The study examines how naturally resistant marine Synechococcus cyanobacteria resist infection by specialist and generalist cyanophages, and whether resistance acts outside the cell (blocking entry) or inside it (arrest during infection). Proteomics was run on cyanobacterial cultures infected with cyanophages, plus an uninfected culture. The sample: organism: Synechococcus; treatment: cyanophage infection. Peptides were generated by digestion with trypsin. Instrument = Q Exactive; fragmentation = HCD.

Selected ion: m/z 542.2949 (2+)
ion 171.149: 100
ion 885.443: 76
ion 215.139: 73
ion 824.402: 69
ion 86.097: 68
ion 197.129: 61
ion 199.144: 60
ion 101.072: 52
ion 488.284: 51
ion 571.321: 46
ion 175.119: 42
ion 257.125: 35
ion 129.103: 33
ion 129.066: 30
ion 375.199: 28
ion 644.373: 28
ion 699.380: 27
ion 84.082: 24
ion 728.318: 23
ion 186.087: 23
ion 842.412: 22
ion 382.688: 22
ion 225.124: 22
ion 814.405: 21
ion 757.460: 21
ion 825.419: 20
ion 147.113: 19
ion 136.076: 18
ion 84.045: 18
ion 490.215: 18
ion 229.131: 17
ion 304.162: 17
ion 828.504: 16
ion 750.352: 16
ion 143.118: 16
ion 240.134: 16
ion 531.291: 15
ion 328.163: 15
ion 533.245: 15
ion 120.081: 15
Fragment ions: y1 at 175.119, y5 at 571.321, y6 at 699.380, y7 at 814.405, y8 at 885.443, b2 at 199.144, a2 at 171.149, immonium Q-NH3 at 84.045, immonium L/I at 86.097, immonium Q at 101.072
Best hit: VVADQPDALR
Estimated confidence: 0.99
Formula: C46H78N14O16; Calculated mass: 1082.5720 Da; Neutral mass: 1082.575 Da; Residues whose order the peaks leave open: P6-L9